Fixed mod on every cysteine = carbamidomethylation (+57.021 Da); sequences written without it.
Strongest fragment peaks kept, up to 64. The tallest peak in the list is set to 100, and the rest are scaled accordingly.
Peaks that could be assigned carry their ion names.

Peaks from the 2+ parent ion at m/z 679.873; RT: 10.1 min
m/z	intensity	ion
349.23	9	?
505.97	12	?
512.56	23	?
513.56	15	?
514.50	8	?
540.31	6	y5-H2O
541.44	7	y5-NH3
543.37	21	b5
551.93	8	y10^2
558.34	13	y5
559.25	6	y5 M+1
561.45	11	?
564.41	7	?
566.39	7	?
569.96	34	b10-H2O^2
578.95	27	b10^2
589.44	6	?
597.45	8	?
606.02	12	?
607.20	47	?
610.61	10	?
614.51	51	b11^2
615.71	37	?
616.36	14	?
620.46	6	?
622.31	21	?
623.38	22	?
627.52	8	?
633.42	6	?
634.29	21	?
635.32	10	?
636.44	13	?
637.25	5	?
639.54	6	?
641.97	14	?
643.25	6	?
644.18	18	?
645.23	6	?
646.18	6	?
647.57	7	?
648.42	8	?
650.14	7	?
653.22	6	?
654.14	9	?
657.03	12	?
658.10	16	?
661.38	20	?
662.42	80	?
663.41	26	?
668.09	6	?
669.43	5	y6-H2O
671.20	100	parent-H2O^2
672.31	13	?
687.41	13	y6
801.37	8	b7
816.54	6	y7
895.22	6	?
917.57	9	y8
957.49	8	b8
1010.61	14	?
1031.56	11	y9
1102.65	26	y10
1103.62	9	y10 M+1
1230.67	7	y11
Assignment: KQANTEERKAAL
How sure: secure, 99%
Other contenders: nothing close
Modifications: none
Share of listed intensity explained: 38%
Taxon: Homo sapiens
Precursor neutral mass: 1357.731 Da
Cleavage: one end was not made by the enzyme
Order taken from the database: K9-A10

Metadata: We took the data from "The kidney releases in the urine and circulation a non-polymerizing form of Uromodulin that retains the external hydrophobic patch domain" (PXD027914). The sample was obtained from Homo sapiens. Experimental condition: method: Orbitrap Fusion Lumos, chymotrypsin digest, CID. Protease used: chymotrypsin. The technique used to fragment the peptides was CID. Expect fragment mass errors of up to 0.5 m/z.